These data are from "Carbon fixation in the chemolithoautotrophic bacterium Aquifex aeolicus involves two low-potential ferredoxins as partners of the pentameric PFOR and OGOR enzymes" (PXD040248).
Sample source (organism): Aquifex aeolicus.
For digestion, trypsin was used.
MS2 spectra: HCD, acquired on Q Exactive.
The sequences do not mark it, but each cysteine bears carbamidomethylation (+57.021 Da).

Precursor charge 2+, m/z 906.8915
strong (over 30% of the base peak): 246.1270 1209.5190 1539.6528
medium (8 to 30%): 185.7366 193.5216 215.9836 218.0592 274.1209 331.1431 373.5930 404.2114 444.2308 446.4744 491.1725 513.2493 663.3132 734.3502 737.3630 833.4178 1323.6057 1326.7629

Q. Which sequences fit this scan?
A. CIGCLSCEVACVQEK (prob. 99%)

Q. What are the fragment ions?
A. 218.06 is int(GC), 246.13 is a2, 274.12 is b2, 331.14 is b3, 404.21 is y3, 491.17 is b4, 663.31 is y5, 734.35 is y6, 833.42 is y7, 1209.52 is y10, 1539.65 is y13

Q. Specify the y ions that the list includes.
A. y3, y5, y6, y7, y10 and y13.